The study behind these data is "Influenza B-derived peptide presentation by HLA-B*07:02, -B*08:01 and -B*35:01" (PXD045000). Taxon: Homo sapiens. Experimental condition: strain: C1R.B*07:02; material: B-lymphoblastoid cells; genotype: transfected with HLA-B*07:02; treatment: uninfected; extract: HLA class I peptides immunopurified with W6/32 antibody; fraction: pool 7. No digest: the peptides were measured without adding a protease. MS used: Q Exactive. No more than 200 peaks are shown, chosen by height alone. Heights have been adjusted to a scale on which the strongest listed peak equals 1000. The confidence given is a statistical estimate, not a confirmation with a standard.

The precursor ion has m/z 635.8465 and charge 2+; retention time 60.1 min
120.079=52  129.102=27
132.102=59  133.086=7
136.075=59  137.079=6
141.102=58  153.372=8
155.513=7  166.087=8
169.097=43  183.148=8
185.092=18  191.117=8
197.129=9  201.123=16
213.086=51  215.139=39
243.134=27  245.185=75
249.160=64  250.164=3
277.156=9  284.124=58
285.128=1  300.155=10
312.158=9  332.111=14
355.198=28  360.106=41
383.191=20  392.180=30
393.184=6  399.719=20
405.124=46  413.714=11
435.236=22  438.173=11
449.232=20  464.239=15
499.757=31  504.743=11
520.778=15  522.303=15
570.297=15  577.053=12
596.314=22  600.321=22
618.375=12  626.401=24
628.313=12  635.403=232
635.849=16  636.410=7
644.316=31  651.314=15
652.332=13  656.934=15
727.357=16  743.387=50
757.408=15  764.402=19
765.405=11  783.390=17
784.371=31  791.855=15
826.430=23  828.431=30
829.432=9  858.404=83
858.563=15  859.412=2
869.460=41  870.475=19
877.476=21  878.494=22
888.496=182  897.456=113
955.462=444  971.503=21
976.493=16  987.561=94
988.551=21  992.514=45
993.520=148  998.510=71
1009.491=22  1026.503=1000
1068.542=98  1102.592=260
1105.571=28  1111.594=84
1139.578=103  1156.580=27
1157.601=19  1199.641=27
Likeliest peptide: APDVGRMGIEIL
P(correct): 99%
Share of listed intensity explained: 55%; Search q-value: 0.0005; Taxon: Homo sapiens; Neutral mass: 1269.678 Da
Ion assignments: y1 at 132.102, a2 at 141.102, b2 at 169.097, internal PD-CO at 185.092, internal PD at 213.086, internal IE-CO at 215.139, internal IE at 243.134, y2 at 245.185, b3 at 284.124, b3 iso1 at 285.128, internal GIE at 300.155, a4 at 355.198, b4 at 383.191, b9(2+) at 449.232, b10-H2O(2+) at 504.743, b11(2+) at 570.297, b6 at 596.314, y11(2+) at 600.321, b7 at 727.357, b8 at 784.371, a9 at 869.460, y8-H2O at 870.475, y8 at 888.496, b9 at 897.456, y9 at 987.561, a10 at 998.510, b10 at 1026.503, y10 at 1102.592, a11 at 1111.594, b11 at 1139.578, y11 at 1199.641